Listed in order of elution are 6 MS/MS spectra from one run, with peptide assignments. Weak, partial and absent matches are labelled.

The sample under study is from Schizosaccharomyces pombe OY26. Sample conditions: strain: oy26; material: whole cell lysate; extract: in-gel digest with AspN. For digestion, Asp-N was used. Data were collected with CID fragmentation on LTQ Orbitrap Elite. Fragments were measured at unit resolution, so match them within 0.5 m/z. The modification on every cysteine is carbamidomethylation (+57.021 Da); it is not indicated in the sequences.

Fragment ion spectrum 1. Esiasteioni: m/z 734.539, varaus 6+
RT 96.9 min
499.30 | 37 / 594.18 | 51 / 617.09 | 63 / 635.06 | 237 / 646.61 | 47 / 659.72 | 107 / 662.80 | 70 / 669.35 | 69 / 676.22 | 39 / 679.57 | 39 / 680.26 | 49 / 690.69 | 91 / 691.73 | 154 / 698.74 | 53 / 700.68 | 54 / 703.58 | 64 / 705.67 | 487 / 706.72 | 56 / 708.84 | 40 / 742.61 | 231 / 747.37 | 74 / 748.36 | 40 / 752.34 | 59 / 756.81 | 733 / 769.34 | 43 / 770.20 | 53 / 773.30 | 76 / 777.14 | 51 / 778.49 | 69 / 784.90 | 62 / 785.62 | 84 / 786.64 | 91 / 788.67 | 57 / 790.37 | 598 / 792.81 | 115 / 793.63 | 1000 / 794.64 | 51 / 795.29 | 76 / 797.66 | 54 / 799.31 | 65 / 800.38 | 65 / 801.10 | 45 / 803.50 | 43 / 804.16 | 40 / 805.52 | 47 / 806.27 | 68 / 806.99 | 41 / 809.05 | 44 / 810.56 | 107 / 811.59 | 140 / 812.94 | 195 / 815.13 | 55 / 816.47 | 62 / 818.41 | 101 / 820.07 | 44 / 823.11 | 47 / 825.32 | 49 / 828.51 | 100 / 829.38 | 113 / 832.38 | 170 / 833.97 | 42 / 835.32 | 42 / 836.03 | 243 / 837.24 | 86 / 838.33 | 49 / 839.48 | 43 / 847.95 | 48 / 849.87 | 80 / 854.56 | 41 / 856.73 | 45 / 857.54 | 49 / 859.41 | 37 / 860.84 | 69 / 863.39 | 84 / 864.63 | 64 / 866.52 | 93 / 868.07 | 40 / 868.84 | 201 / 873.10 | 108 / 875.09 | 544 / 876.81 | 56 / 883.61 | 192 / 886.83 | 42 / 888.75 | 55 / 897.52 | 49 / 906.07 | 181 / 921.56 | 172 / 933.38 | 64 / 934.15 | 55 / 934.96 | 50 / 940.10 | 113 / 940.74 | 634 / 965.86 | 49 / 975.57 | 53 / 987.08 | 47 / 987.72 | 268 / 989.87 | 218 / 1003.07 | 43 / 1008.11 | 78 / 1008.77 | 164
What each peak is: y8 at 975.57, b12(2+) or y11(2+) at 690.69, y18(3+) or b7 at 785.62
Best match: DLNLSELKYGVFGFGDYEYWPRKEDKIYYNRPGKQL via the M+1 peak (low, 40%) or DLN[+0.9840]LSELKYGVFGFGDYEYWPRKEDKIYYNRPGKQL (very low, 10%)
A deamidated peptide is hard to tell from a heavier isotope of the unmodified one.

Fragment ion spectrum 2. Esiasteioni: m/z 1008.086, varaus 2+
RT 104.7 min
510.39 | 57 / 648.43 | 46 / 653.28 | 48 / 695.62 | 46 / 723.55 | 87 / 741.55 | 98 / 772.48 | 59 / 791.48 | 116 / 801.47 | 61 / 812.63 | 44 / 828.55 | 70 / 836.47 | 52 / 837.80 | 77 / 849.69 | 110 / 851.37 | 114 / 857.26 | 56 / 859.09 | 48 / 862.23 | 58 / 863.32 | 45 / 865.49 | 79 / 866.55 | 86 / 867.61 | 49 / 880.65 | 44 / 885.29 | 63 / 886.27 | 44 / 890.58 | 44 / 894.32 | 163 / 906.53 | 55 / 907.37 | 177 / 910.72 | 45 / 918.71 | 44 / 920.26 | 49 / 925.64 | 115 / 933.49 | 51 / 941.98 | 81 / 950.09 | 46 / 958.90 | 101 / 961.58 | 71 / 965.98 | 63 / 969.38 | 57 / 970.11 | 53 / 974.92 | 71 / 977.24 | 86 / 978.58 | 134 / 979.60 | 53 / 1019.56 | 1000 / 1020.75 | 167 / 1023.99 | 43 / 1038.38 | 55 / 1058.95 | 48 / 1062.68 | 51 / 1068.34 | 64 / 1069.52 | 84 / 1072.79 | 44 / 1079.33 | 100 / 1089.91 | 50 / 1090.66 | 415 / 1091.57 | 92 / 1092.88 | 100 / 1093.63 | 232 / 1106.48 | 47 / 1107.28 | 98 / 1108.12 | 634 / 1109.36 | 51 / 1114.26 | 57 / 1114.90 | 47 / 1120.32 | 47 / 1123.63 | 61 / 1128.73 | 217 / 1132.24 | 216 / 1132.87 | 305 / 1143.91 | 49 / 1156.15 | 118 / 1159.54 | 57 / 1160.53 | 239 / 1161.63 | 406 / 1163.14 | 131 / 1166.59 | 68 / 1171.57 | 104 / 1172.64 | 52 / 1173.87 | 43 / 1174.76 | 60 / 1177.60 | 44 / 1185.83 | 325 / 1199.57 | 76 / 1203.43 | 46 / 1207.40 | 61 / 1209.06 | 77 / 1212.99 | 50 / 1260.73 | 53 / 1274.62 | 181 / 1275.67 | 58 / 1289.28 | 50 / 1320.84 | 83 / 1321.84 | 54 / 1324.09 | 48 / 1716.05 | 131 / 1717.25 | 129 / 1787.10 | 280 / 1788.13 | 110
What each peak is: y8 at 851.37, y10 +PA at 1019.56, y11 +A at 1090.66, y12 +A at 1161.63, y13 +I at 1274.62, b7 at 741.55, b9 +IA at 925.64, b11 +AP at 1093.63, b13 +AR at 1320.84, b17 at 1716.05, b18 +A at 1787.10, b18(2+) at 894.32, b7-H2O at 723.55, b9-H2O at 907.37, b10-H2O at 978.58, y10 M+1 at 1020.75, y11 M+1 at 1091.57, y13 M+1 at 1275.67, b13 M+1 at 1321.84, b18 M+1 at 1788.13
Best match: ETIIANVIAAPARPNAIAPL (high, 99%)
Chemical formula: C91H155N25O26; Share of listed intensity explained: 38%; Order not fixed by the main ion series: E1-V7, P14-I17, P19-L20

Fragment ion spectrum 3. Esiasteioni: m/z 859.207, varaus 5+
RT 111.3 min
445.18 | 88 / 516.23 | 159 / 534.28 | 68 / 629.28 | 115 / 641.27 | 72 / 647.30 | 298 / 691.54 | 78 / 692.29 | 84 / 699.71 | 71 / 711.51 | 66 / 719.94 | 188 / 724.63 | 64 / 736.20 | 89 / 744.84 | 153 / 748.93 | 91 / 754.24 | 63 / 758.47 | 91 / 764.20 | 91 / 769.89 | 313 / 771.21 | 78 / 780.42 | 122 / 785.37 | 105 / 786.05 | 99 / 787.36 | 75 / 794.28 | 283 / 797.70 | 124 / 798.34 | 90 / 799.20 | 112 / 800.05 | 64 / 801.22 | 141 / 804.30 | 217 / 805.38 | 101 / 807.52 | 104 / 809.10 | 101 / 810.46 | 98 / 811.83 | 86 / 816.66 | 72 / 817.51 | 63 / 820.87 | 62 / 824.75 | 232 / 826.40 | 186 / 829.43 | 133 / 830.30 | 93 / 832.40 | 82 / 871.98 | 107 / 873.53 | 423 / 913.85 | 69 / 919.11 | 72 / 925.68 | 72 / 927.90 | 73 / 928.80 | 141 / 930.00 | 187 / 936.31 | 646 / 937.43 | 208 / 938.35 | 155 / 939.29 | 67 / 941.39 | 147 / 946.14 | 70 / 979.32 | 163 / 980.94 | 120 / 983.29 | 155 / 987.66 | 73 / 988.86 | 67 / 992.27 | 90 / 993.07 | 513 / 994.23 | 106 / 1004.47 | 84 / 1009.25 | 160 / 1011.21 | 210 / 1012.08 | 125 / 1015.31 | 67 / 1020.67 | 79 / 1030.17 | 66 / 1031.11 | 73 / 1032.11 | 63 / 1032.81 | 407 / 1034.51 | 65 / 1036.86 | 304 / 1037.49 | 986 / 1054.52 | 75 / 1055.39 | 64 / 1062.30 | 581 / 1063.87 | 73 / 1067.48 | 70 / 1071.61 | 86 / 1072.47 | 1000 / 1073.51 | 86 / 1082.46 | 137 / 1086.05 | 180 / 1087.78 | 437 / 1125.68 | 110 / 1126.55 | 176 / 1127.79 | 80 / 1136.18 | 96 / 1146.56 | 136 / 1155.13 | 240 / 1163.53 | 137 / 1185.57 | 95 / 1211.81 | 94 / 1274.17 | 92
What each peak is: y6 at 641.27, y15(2+) at 873.53, y17(2+) +M[+15.9949]Q at 1011.21, b12(2+) at 691.54, b13(2+) +G at 719.94, b17(2+) at 936.31, b20(2+) +LWT at 1136.18, b28(3+) at 1087.78, y7 or b7 at 804.30, y30(3+) or b30(3+) at 1163.53
Best match: DDDHPSHFGPLYGVGFELWTM[+15.9949]QPNIRFSNIYVGHSIE via the M+1 peak (fairly high, 85%)
Chemical formula: C196H276N50O58S; Share of listed intensity explained: 16%; Order not fixed by the main ion series: D1-Y12, V14-E17, L18-T20, M21-Q22, P23-S28, N29-Y31, V32-E37

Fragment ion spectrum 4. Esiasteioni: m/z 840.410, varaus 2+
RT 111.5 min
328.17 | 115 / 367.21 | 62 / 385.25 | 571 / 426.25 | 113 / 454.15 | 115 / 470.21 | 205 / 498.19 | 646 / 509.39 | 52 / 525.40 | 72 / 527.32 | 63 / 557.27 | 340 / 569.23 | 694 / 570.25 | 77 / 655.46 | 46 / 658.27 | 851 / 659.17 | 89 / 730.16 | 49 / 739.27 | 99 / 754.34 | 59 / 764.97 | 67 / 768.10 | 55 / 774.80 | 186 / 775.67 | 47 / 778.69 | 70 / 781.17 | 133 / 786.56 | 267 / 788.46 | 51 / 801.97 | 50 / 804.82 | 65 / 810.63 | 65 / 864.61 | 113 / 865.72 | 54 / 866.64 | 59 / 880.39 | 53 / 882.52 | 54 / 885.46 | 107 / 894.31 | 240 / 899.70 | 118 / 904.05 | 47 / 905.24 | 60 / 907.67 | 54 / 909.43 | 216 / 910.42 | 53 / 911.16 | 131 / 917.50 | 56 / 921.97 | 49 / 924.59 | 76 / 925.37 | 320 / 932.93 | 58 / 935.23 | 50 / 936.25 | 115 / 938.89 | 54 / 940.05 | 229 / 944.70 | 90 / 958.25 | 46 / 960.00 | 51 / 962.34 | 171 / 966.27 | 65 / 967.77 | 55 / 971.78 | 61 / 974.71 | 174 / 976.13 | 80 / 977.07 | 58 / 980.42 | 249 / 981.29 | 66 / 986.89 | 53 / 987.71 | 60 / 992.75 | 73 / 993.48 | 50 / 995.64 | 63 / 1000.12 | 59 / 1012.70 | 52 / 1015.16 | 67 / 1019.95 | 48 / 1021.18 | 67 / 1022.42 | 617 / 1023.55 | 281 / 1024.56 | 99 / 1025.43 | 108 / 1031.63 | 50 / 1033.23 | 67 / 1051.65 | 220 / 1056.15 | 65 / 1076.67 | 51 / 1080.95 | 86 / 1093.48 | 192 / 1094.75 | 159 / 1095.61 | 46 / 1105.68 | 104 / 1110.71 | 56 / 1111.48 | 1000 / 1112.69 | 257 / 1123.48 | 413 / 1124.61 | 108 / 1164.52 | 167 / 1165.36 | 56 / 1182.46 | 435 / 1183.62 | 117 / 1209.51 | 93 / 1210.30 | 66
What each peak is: y5 at 557.27, y6 +T at 658.27, y10 at 1111.48, y11 +A at 1182.46, b3 +[+26.0157]-DEG at 328.17, b5 +GI at 498.19, b6 +A at 569.23, b8 +PD at 781.17, b9 +L at 894.31, b10 +Q at 1022.42, b11 +T at 1123.48, y10-H2O at 1093.48, y11-H2O at 1164.52, a5 at 470.21, b4 or y7-NH3(2+) at 385.25, b6 M+1 at 570.25, y6 M+1 at 659.17, b10 M+1 at 1023.55, b11 M+1 at 1124.61, y11-H2O M+1 at 1165.36, y11 M+1 at 1183.62
Best match: [+26.0157]-DEGGIAPDLQTPQEAL (fairly high, 90%)
Share of listed intensity explained: 51%; Order not fixed by the main ion series: D1-G3, G4-I5, P7-D8, P12-L16

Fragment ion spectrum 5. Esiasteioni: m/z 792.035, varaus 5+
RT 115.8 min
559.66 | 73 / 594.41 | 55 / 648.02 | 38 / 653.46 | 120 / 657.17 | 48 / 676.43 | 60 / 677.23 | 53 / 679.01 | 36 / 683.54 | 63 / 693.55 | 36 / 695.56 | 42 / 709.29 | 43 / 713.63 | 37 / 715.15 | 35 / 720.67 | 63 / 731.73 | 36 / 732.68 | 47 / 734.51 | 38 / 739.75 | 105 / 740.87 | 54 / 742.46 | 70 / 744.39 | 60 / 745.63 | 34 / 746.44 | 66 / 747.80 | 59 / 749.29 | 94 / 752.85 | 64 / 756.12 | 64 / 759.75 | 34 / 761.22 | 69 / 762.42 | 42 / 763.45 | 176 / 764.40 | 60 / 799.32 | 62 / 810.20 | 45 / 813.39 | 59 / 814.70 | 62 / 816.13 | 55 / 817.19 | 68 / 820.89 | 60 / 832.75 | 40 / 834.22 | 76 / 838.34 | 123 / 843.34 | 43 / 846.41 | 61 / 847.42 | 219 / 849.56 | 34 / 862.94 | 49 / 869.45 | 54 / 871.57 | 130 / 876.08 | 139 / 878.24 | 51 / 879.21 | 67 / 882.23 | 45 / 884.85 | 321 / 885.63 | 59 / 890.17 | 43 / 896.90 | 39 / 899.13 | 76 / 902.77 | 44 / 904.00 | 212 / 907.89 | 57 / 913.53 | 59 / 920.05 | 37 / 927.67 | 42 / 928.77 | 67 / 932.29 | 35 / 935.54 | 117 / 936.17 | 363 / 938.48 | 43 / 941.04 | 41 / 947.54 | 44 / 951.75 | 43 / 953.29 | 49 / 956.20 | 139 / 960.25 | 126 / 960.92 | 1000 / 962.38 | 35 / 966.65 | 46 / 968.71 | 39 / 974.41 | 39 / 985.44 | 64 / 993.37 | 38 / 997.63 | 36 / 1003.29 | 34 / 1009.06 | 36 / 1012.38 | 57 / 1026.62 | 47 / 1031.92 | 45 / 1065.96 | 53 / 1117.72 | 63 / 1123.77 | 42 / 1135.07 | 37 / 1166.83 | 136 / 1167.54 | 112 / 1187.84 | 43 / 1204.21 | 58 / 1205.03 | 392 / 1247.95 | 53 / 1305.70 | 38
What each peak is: y6 at 676.43, y7 +S at 763.45, b13(2+) at 739.75, b23(3+) at 884.85, b25(3+) +PE at 960.25, b31(3+) at 1166.83, y20-H2O(3+) at 749.29, y7 M+1 at 764.40
Best match: DAIKKFTETSPEMLTYLKKVTIIPEESVSSMLKVV via the M+1 peak (high, 99%)
Chemical formula: C179H300N40O55S2; Share of listed intensity explained: 13%; Order not fixed by the main ion series: D1-M13, L14-I23, P24-E25, E26-V28, S30-M31, L32-V35

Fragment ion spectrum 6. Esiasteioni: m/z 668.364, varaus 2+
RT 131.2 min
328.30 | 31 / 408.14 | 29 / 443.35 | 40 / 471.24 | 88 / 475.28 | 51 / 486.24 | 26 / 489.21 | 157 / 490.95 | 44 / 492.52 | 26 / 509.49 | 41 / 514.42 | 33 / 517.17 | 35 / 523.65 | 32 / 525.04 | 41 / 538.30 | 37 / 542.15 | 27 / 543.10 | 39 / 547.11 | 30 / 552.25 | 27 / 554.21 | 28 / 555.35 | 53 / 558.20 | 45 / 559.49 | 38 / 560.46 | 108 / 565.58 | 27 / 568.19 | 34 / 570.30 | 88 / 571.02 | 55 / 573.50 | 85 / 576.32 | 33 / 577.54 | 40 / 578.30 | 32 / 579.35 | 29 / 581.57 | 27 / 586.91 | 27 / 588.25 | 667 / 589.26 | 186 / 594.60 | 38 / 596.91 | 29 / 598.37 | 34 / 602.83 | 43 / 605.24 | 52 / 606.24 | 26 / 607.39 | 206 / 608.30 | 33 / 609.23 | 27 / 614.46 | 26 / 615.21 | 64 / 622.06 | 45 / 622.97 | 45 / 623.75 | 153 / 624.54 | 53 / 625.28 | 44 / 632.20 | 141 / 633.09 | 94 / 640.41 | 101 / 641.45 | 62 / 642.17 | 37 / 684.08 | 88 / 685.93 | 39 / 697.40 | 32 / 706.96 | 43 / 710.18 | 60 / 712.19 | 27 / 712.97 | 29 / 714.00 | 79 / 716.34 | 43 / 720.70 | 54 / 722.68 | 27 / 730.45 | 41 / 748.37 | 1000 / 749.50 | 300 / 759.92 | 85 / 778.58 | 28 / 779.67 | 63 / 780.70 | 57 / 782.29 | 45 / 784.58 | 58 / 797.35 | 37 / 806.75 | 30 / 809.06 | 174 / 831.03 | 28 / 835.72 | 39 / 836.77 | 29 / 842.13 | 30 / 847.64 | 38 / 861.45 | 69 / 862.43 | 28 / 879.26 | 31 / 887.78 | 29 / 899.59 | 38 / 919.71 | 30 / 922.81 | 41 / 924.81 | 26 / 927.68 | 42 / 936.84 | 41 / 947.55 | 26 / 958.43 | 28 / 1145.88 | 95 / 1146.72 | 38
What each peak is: y5 at 552.25, y7 +PV at 748.37, y8 +L at 861.45, b3 +VEV at 328.30, b4 +F at 475.28, b5 +L at 588.25, b7 +PV at 784.58, b8 +D at 899.59, b5-H2O at 570.30, a5 at 560.46, b5 M+1 at 589.26, y7 M+1 at 749.50, y8 M+1 at 862.43
Best match: VEVFLPVDFVTA (high, 99%)
Chemical formula: C65H98N12O18; Share of listed intensity explained: 38%; Order not fixed by the main ion series: V1-V3, P6-V7, F9-A12